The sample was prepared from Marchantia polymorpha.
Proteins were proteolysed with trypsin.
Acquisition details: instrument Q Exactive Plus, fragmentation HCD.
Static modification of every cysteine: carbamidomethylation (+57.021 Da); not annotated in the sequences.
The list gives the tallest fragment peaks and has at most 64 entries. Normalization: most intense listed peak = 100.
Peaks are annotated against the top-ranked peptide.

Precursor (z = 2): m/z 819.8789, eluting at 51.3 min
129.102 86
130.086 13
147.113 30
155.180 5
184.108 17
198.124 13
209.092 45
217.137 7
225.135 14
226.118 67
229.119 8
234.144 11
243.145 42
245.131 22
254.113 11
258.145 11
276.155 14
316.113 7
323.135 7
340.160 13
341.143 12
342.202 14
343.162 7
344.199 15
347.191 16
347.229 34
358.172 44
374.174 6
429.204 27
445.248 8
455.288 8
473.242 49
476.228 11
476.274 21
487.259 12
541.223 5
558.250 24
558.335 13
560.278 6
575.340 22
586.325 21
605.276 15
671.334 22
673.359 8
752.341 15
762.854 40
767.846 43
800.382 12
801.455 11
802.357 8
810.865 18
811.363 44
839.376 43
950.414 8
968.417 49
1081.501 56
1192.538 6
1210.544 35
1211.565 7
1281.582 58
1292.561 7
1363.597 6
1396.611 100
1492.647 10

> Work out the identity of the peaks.
147.113 is y(1) +K; 276.155 is y(2) +E; 347.191 is y(3) +A; 605.276 is y(5) +EE; 752.341 is y(6) +F; 839.376 is y(7) +S; 968.417 is y(8) +E; 1081.501 is y(9) +L; 1210.544 is y(10) +E; 1281.582 is y(11) +A; 1396.611 is y(12) +D; 762.854 is y(13)++ +K; 243.145 is b(2) +NK; 358.172 is b(3) +D; 429.204 is b(4) +A; 558.250 is b(5) +E; 671.334 is b(6) +L; 800.382 is b(7) +E; 1292.561 is b(11); 1363.597 is b(12) +A; 1492.647 is b(13) +E; 129.102 is y(1)-H2O; 130.086 is y(1)-NH3; 258.145 is y(2)-H2O; 950.414 is y(8)-H2O; 1192.538 is y(10)-H2O; 225.135 is b(2)-H2O; 226.118 is b(2)-NH3; 340.160 is b(3)-H2O; 341.143 is b(3)-NH3; 541.223 is b(5)-NH3; 810.865 is precursor-H2O++; 811.363 is precursor-NH3++; 316.113 is internal DAE

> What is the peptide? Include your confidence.
NKDAELESFEEAEK
Match probability: 99%

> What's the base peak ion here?
m/z 1396.611 is y(12): the last 12 residues (DAELESFEEAEK), charge 1+.